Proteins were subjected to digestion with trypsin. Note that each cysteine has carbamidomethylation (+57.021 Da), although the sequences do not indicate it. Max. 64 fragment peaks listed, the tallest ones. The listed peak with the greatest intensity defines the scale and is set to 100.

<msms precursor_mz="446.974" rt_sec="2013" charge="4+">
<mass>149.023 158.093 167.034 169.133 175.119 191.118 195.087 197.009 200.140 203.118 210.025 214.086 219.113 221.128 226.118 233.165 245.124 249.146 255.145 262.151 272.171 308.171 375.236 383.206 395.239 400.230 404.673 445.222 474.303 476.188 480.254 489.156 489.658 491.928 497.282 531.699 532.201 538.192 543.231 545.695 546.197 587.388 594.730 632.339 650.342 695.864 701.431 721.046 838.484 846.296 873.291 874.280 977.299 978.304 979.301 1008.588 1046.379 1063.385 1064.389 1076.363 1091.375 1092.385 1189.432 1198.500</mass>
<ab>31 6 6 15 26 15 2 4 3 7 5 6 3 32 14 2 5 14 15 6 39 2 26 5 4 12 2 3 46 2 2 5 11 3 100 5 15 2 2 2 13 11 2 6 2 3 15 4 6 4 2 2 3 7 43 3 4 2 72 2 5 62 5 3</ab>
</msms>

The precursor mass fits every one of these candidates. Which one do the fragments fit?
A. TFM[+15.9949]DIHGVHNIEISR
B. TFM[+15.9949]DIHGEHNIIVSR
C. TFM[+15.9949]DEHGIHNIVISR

Pick C, TFM[+15.9949]DEHGIHNIVISR. Compare the matched b and y ions: 3 for A, 7 for B and 9 for C.

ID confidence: 99%
Ions assigned: 158.09 (y1-NH3), 175.12 (y1), 221.13 (a2), 245.12 (y2-NH3), 262.15 (y2), 308.17 (int HGI), 375.24 (y3), 474.30 (y4), 587.39 (y5), 701.43 (y6), 838.48 (y7), 1008.59 (y9), 1198.50 (b10)